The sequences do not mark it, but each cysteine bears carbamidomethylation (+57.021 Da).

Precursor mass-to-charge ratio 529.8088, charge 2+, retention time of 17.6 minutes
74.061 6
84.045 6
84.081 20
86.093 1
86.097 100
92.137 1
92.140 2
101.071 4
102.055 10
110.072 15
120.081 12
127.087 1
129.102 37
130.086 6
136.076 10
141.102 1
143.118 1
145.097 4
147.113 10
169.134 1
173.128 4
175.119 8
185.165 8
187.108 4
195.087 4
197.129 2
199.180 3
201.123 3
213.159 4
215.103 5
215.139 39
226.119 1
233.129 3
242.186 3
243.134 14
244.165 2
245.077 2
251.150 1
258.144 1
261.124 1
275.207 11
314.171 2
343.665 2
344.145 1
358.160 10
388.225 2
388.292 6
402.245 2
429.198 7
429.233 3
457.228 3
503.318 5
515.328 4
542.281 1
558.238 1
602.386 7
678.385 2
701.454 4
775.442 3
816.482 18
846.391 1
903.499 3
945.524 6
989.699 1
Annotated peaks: 147.113 y1, 275.207 y2, 388.292 y3, 503.318 y4, 602.386 y5, 701.454 y6, 816.482 y7, 945.524 y8, 243.134 b2, 358.160 b3, 457.228 b4, 129.102 y1-H2O, 130.086 y1-NH3, 215.139 a2, 429.233 a4, 187.108 DV-CO internal, 215.103 DV internal, 242.186 IK internal, 245.077 ED internal, 314.171 DVV internal, 344.145 EDV internal, 429.198 DVVD internal, 84.045 imm E-H2O, 84.081 imm K-NH3, 86.097 imm L/I, 102.055 imm E
Assignment: LEDVVDIKK (99%)
Mods: none; Chemical formula: C47H83N11O16; Matched intensity: 73%; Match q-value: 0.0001; Organism: Roseburia intestinalis; Residues whose order the peaks leave open: none

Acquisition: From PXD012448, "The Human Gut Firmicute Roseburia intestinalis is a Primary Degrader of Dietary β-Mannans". The material is from Roseburia intestinalis L1-82. Sample details: strain: L1-82; genome: PRJNA30005; medium: YCFA with 0.5% glucose; time: mid-exponential phase. Digestion enzyme: trypsin. Fragmentation: HCD; instrument: Q Exactive.